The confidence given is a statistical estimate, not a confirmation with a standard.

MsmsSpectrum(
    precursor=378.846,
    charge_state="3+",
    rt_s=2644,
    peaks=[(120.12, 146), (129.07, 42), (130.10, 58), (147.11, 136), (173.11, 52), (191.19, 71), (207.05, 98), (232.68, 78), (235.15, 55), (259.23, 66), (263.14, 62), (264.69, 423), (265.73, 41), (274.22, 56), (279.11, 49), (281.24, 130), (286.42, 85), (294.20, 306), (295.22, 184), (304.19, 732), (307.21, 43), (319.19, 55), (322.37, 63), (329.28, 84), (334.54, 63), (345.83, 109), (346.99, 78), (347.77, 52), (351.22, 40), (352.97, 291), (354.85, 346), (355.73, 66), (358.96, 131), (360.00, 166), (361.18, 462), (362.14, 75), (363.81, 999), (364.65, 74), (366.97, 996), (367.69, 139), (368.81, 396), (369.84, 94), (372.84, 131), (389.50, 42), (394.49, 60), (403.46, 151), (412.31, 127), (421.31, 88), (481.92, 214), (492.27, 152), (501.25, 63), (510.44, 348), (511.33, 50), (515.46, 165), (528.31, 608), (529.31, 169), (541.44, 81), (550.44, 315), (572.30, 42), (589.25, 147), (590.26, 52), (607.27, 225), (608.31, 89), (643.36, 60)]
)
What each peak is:
| m/z | ion |
|---|---|
| 120.12 | imm(F) |
| 130.10 | y(1)-NH3 |
| 147.11 | y(1) |
| 173.11 | b(2) |
| 264.69 | y(4)++ |
| 294.20 | y(2) |
| 304.19 | b(5)++ |
| 322.37 | y(5)++ |
| 329.28 | b(3) |
| 368.81 | b(6)-H2O++ |
| 372.84 | precursor-H2O+++ |
| 412.31 | b(7)-H2O++ |
| 421.31 | b(7)++ |
| 481.92 | y(7)++ |
| 492.27 | b(4) |
| 510.44 | y(8)++ |
| 528.31 | y(4) |
| 529.31 | y(4) M+1 |
| 589.25 | b(5)-H2O |
| 607.27 | b(5) |
| 608.31 | b(5) M+1 |
| 643.36 | y(5) |
Suggested sequence: DGRYDFSFK (99%)
Mods: none
Theoretical neutral mass: 1133.5142 Da
Share of listed intensity explained: 43%
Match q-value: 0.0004
Observed mass: 1133.516 Da

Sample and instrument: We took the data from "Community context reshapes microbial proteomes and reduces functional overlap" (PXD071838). The digest was prepared with trypsin. The experiment used CID for fragmentation. The fragment scans are low resolution (about ±0.5 m/z).